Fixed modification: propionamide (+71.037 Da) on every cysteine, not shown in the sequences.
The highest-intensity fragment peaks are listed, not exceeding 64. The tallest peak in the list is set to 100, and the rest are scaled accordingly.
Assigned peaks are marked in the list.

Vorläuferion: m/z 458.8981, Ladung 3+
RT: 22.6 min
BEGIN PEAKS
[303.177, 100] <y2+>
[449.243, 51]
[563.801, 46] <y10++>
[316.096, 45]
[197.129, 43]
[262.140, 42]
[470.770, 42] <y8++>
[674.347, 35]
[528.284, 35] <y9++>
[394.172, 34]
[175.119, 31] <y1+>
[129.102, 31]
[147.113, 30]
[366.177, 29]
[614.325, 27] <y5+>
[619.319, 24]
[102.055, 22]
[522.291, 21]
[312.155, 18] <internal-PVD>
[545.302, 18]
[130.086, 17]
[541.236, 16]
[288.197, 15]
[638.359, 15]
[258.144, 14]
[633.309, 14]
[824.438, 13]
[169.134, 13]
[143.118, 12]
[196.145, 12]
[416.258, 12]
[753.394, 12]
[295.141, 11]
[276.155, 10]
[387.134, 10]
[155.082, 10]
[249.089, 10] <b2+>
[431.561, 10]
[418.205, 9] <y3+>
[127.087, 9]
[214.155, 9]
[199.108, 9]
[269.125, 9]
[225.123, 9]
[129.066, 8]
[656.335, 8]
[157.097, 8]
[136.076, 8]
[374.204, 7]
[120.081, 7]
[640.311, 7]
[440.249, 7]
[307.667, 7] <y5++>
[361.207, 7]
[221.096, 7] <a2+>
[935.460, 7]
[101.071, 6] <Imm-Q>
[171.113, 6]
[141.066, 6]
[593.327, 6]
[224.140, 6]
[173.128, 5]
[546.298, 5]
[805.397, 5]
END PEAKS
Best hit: M[+15.9949]TADGRLPVDQR [0.99]
PTMs: oxidation on M1
Formula: C55H95N19O20S
Intensity explained: 30%
Cleavages seen: 7 of 11
Protein match: Mitochondrial 2-oxoglutarate/malate carrier protein (SLC25A11, P22292)
Residues: 147-158
Taxon: Bos taurus
Precursor neutral mass: 1373.672 Da
Order not shown by the fragments: M1-T2, G5-L7, P8-V9

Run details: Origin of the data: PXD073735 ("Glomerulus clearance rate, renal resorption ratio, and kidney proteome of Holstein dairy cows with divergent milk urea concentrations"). The sample was obtained from Bos taurus. The peptides result from digestion with trypsin. Acquisition was done on Q Exactive HF.